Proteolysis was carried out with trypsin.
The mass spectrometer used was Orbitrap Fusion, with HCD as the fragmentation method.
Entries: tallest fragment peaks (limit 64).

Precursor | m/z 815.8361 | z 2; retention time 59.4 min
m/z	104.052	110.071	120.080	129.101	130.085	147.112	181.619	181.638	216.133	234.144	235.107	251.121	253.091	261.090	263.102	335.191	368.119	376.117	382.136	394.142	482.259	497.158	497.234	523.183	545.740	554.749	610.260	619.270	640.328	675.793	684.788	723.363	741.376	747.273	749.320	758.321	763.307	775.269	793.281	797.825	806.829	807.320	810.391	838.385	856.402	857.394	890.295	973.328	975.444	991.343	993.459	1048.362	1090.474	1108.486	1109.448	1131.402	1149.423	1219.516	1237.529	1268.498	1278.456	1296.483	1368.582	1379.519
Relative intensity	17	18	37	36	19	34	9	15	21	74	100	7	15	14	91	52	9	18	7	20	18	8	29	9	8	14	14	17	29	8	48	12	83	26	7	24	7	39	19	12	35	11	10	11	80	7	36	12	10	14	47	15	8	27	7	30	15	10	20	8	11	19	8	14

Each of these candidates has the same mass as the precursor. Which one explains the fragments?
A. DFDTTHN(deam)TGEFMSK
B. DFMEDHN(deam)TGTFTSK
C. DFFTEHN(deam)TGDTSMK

Answer: B

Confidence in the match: 99%
Marked peaks: {"104.052": "Imm-M", "110.071": "Imm-H", "120.080": "Imm-F", "129.101": "y1-H2O", "130.085": "y1-NH3", "147.112": "y1", "216.133": "y2-H2O", "234.144": "y2", "235.107": "a2", "253.091": "internal DH", "261.090": "internal ME", "263.102": "b2", "335.191": "y3", "368.119": "internal DHN(deam)", "376.117": "internal MED", "382.136": "internal EDH", "394.142": "b3", "482.259": "y4", "497.158": "internal EDHN(deam)", "497.234": "y9 2+", "523.183": "b4", "545.740": "y10-H2O 2+", "554.749": "y10 2+", "610.260": "y11-H2O 2+", "619.270": "y11 2+", "640.328": "y6", "684.788": "y12 2+", "723.363": "y7-H2O", "741.376": "y7", "747.273": "a6", "749.320": "y13-H2O 2+", "758.321": "y13 2+", "775.269": "b6", "806.829": "precursor-H2O 2+", "807.320": "precursor-NH3 2+", "838.385": "y8-H2O", "856.402": "y8", "890.295": "b7", "973.328": "b8-H2O", "975.444": "y9-H2O", "991.343": "b8", "993.459": "y9", "1048.362": "b9", "1090.474": "y10-H2O", "1108.486": "y10", "1131.402": "b10-H2O", "1219.516": "y11-H2O", "1237.529": "y11", "1296.483": "b11", "1379.519": "b12-H2O"}